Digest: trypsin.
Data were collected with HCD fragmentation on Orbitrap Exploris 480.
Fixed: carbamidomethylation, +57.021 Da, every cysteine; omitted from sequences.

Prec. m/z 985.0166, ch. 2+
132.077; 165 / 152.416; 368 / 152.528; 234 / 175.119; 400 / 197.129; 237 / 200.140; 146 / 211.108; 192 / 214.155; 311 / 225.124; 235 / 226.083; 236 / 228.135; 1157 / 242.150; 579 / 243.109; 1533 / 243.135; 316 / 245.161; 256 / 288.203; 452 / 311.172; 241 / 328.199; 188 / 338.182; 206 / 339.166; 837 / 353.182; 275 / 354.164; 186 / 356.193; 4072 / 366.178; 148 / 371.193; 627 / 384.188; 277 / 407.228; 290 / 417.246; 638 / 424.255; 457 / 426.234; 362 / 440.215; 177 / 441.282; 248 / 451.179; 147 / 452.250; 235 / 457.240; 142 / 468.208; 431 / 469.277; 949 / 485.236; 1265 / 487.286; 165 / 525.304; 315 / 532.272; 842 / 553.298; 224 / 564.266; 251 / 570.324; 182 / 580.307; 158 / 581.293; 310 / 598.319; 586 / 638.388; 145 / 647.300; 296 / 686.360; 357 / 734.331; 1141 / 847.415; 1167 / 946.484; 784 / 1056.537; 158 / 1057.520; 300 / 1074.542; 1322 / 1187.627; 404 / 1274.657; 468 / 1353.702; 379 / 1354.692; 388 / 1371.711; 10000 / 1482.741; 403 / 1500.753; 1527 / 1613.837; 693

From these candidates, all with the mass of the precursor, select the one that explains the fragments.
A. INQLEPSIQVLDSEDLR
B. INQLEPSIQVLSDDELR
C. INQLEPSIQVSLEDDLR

It is B, INQLEPSIQVLSDDELR. Matched b and y ions: 17 for A, 19 for B and 16 for C.

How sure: confident, 99%
Peak labels:
ion	m/z
y1	175.119
a2	200.140
b2-NH3	211.108
int(QL-CO)	214.155
int(LE-H2O)	225.124
b2	228.135
int(QL)	242.150
int(NQ)	243.109
int(LE)	243.135
y2	288.203
a3	328.199
b3-H2O	338.182
b3-NH3	339.166
int(QLE-H2O)	353.182
b3	356.193
int(QLE)	371.193
y3	417.246
int(PSIQ)	426.234
a4	441.282
b4-NH3	452.250
b4	469.277
int(NQLE)	485.236
int(PSIQV)	525.304
y4	532.272
a5	570.324
b5-H2O	580.307
b5-NH3	581.293
b5	598.319
int(PSIQVL)	638.388
y5	647.300
y12++	686.360
y6	734.331
y7	847.415
y8	946.484
y9-H2O	1056.537
y9-NH3	1057.520
y9	1074.542
y10	1187.627
y11	1274.657
y12-H2O	1353.702
y12-NH3	1354.692
y12	1371.711
y13-H2O	1482.741
y13	1500.753
y14	1613.837